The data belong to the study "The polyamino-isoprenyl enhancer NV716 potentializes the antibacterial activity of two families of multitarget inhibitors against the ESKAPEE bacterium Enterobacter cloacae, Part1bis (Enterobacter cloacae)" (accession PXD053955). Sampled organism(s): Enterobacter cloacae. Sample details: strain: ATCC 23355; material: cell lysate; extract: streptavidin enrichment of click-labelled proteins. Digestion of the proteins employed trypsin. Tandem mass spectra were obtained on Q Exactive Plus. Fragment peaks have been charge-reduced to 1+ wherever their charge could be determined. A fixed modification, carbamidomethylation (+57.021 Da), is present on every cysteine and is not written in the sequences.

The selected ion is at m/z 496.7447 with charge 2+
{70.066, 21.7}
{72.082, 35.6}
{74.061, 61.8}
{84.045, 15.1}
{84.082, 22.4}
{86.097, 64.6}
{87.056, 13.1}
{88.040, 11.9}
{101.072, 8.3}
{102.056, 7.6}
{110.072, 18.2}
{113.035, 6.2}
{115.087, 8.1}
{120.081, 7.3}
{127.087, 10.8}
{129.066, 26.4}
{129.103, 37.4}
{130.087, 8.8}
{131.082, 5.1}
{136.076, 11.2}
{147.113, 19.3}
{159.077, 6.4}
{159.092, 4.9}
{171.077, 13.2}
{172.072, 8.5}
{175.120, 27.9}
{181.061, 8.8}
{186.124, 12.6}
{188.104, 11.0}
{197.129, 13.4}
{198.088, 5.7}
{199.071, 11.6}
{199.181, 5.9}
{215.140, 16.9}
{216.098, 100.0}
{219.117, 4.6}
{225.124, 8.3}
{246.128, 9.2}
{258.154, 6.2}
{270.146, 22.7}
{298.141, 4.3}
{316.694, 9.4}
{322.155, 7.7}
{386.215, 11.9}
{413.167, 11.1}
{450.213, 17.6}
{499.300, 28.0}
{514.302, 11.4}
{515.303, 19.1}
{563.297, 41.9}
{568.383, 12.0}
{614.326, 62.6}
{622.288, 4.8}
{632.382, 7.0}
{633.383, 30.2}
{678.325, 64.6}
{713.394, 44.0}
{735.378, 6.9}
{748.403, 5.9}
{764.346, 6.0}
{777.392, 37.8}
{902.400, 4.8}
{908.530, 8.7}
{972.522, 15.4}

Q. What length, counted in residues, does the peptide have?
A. Peptide length = 8 residues.

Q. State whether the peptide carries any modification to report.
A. Yes, this peptide carries oxidation on M7.

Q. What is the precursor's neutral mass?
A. 991.475 Da, i.e. (m/z − 1.00728) × 2.

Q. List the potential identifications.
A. TNVDLQM[Oxidation]R
How sure: 99%
Not ruled out: nothing close

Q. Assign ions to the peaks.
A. 72.082: immonium V; 74.061: a1; 84.045: immonium Q-17; 86.097: immonium L/I; 87.056: immonium N; 88.040: immonium D; 101.072: immonium Q; 175.120: y1; 188.104: a2; 198.088: b2-18; 199.071: b2-17; 216.098: b2; 258.154: y2-64; 298.141: b3-17; 322.155: y2; 386.215: y3-64; 413.167: b4-17; 450.213: y3; 499.300: y4-64; 563.297: y4; 614.326: y5-64; 678.325: y5; 713.394: y6-64; 777.392: y6

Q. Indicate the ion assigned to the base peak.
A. Ion b2 is the peak at m/z 216.098: the first 2 residues (TN), charge 1+.

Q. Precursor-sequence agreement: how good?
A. A theoretical m/z of 496.7451 puts the error at -0.8 ppm.